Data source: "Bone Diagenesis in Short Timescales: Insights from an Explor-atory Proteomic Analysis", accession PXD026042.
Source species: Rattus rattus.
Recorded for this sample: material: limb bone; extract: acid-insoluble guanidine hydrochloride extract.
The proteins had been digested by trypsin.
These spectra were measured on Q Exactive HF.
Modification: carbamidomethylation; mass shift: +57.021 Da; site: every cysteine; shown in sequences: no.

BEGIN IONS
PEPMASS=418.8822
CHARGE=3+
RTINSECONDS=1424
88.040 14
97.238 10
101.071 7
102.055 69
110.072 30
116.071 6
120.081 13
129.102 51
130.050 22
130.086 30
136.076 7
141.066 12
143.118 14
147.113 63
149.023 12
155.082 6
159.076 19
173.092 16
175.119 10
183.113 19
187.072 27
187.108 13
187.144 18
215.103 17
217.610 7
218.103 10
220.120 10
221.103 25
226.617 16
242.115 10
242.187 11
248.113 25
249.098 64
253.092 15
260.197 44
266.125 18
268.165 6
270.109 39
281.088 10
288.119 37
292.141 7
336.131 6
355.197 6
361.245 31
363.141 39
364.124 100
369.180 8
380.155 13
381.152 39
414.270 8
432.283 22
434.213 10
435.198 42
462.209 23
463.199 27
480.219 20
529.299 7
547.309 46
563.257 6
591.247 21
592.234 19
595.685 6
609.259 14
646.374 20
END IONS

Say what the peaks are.
88.04 is imm. D, 101.07 is a_1, 102.06 is imm. E, 110.07 is imm. H, 129.10 is y_1-H2O, 130.09 is y_1-NH3, 147.11 is y_1, 155.08 is int(AT-H2O), 159.08 is int(DA-CO), 173.09 is int(AT), 187.07 is int(DA), 187.11 is int(DV-CO), 215.10 is int(DV), 242.19 is y_2-H2O, 248.11 is b_2-H2O, 249.10 is b_2-NH3, 253.09 is int(HD), 260.20 is y_2, 266.13 is b_2, 270.11 is int(DAT-H2O), 288.12 is int(DAT), 361.25 is y_3, 363.14 is b_3-H2O, 364.12 is b_3-NH3, 381.15 is b_3, 414.27 is y_4-H2O, 432.28 is y_4, 462.21 is b_4-H2O, 480.22 is b_4, 529.30 is y_5-H2O, 547.31 is y_5, 591.25 is b_5-H2O, 592.23 is b_5-NH3, 609.26 is b_5, 646.37 is y_6

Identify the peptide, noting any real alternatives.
{"QHDVEVDATLK": "confident"}

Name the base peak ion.
m/z 364.124 corresponds to b_3-NH3, i.e. the first 3 residues (QHD), charge 1+ after loss of ammonia.

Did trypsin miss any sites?
Missed cleavages: none.

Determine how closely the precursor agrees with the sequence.
A theoretical m/z of 418.8823 puts the error at -0.3 ppm.

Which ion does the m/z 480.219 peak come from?
That peak, m/z 480.219, is b_4: the first 4 residues (QHDV), charge 1+.